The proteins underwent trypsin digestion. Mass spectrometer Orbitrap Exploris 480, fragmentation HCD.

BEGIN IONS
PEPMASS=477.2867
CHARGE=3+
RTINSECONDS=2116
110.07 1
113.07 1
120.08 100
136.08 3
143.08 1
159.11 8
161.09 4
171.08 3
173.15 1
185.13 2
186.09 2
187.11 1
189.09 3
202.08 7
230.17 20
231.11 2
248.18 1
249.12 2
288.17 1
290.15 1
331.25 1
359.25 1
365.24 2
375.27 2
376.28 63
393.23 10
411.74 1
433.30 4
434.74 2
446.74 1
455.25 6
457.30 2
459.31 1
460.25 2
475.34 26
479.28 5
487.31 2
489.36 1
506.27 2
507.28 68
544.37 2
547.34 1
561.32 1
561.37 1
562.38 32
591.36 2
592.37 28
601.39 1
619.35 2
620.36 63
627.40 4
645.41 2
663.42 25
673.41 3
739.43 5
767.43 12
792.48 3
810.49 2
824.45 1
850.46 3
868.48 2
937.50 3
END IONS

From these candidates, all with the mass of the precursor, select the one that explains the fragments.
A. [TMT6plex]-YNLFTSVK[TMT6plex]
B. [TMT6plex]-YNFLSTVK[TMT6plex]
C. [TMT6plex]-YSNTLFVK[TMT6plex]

Candidate A.

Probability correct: 99%
Fragment matches: 376.28 (y1), 475.34 (y2), 562.38 (y3), 663.42 (y4), 810.49 (y5), 393.23 (b1), 507.28 (b2), 620.36 (b3), 767.43 (b4), 868.48 (b5), 359.25 (y1-NH3), 544.37 (y3-H2O), 645.41 (y4-H2O), 792.48 (y5-H2O), 850.46 (b5-H2O), 937.50 (b6-H2O), 365.24 (a1), 479.28 (a2), 592.37 (a3), 739.43 (a4), 159.11 (int SV-CO), 161.09 (int TS-CO), 171.08 (int TS-H2O), 187.11 (int SV), 189.09 (int TS), 231.11 (int FT-H2O), 249.12 (int FT), 120.08 (imm(F)), 136.08 (imm(Y)), 230.17 (tag ion)